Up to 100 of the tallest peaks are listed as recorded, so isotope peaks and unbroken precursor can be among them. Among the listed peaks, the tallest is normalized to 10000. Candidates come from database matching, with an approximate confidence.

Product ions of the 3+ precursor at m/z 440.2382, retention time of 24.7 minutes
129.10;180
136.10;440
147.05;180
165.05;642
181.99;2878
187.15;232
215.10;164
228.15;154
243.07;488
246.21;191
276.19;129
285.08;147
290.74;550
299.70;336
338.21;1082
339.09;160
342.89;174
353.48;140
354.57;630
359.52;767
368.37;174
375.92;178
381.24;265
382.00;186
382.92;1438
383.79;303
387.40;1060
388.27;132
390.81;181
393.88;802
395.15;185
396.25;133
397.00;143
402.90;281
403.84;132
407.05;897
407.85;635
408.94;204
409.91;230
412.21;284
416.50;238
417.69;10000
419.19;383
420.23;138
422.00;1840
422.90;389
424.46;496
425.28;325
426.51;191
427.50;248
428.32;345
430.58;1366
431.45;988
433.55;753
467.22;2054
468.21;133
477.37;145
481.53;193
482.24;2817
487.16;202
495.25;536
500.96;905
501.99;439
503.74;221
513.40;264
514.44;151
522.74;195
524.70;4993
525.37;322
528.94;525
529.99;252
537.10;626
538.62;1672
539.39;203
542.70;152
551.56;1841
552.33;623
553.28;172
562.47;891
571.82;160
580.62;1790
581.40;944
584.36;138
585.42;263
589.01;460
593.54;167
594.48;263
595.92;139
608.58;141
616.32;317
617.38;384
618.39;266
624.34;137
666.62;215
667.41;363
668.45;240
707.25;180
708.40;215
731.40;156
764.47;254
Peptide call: EILEPRGYDVK (confidence 99%)
PTMs: none
Precursor error: -0.1 ppm
Explained intensity: 38%
From protein: dITP/XTP pyrophosphatase (ysnA, P94558)
Observed mass: 1317.693 Da
What each peak is:
y7^2	417.69
y4	524.70
y8^2	482.24
b4-H2O	467.22
y9^2	538.62
b3-H2O	338.21
b2	243.07
immonium Y	136.10
b4-H2O M+1	468.21

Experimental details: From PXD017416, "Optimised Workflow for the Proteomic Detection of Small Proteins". Sample organism: Bacillus subtilis subsp. subtilis str. 168. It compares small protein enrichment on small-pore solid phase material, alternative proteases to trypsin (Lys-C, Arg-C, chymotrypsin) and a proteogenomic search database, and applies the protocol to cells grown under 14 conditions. Sample conditions: strain: 168 trp+; material: cells (intracellular proteins); extract: Lys-C digest; method: LTQ Orbitrap Elite, CID. enzyme=trypsin. Fragment ions were generated by CID. MS2 resolution: low (0.5 m/z tolerance).